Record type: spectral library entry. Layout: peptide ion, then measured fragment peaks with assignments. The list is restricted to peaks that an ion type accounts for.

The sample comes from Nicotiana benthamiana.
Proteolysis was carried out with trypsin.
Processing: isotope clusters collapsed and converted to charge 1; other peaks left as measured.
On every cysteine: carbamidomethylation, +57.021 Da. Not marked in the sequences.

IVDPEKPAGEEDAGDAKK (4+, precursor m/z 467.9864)
102.055: 20 = imm(E)
129.066: 3 = int. AG
129.102: 60 = y1-H2O+
130.086: 10 = y1-NH3+
147.113: 20 = y1+
159.076: 4 = int. GE-CO
169.097: 14 = int. PA
185.092: 16 = int. DP-CO
185.165: 100 = a2+
187.071: 6 = int. GE
187.108: 9 = int. VD-CO
199.108: 6 = int. PE-CO
200.139: 6 = int. AK
213.087: 9 = int. DP
213.160: 27 = b2+
215.103: 10 = int. VD
227.103: 15 = int. PE
275.207: 7 = y2+
324.119: 3 = int. DPE-H2O
328.187: 9 = b3+
342.129: 8 = int. DPE
346.245: 20 = y3+
355.161: 4 = int. PAGE
355.197: 6 = int. PEK
461.271: 4 = y4+
470.224: 3 = int. DPEK
484.204: 3 = int. PAGEE
518.293: 36 = y5+
589.330: 35 = y6+
599.231: 7 = int. PAGEED
704.357: 26 = y7+
815.390: 9 = y8-H2O+
833.399: 12 = y8+
1019.464: 3 = y10+
1187.554: 31 = y12+
1315.650: 9 = y13+
1426.679: 4 = y14-H2O+
1523.733: 3 = y15-H2O+
1541.744: 35 = y15+
Conf.: 99%